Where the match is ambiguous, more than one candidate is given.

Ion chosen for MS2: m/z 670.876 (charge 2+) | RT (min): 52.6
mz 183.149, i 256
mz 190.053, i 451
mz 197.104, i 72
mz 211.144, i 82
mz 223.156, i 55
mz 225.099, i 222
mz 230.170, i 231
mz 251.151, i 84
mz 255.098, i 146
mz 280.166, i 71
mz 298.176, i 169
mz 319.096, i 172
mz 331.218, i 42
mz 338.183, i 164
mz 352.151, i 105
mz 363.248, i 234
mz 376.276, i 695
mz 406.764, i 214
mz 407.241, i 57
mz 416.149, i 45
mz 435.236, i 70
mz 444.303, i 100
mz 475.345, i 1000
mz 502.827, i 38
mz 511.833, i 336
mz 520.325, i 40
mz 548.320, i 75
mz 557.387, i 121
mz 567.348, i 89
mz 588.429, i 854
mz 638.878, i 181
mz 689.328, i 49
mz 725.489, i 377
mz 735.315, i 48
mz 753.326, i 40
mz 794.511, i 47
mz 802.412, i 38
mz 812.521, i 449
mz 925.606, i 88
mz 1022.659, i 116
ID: [+42.0106]-M[+15.9949]EPISHLVK[+229.1629] 0.99
PTMs: acetylation on the N-terminus, oxidation on M1 and a TMT 6/10/11-plex tag on K9; Intensity explained: 95%; Cleavages seen: 8 of 8; Protein match: CDGSH iron-sulfur domain protein (Cisd, Q9VAM6); Residues: 1-9; Species: Drosophila melanogaster; Observed mass: 1339.737 Da; Residues the ladder does not order: none
Fragment ions:
mz 183.149, i 256, assignment int PI-CO
mz 190.053, i 451, assignment b1
mz 197.104, i 72, assignment int SH-CO
mz 211.144, i 82, assignment int PI
mz 223.156, i 55, assignment int HL-CO
mz 225.099, i 222, assignment int SH
mz 230.170, i 231, assignment tag ion
mz 251.151, i 84, assignment int HL
mz 255.098, i 146, assignment b2-CH4SO
mz 280.166, i 71, assignment int PIS-H2O
mz 298.176, i 169, assignment int PIS
mz 319.096, i 172, assignment b2
mz 331.218, i 42, assignment ?
mz 338.183, i 164, assignment int ISH
mz 352.151, i 105, assignment b3-CH4SO
mz 363.248, i 234, assignment y4++
mz 376.276, i 695, assignment y1
mz 406.764, i 214, assignment y5++
mz 407.241, i 57, assignment ?
mz 416.149, i 45, assignment b3
mz 435.236, i 70, assignment int PISH
mz 444.303, i 100, assignment ?
mz 475.345, i 1000, assignment y2
mz 502.827, i 38, assignment y7-H2O++
mz 511.833, i 336, assignment y7++
mz 520.325, i 40, assignment ?
mz 548.320, i 75, assignment int PISHL
mz 557.387, i 121, assignment ?
mz 567.348, i 89, assignment y8-H2O++
mz 588.429, i 854, assignment y3
mz 638.878, i 181, assignment p-CH4SO++
mz 689.328, i 49, assignment b6-CH4SO
mz 725.489, i 377, assignment y4
mz 735.315, i 48, assignment b6-H2O
mz 753.326, i 40, assignment b6
mz 794.511, i 47, assignment y5-H2O
mz 802.412, i 38, assignment b7-CH4SO
mz 812.521, i 449, assignment y5
mz 925.606, i 88, assignment y6
mz 1022.659, i 116, assignment y7

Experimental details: Material from Drosophila melanogaster was analysed. Conditions of this sample: run type: fraction series; strain: w1118; material: thorax (skeletal muscle), male; mixed conditions: age 1 week and 8 weeks; fraction: 11. Proteolysis: trypsin. Recorded with HCD fragmentation (instrument: Orbitrap Fusion).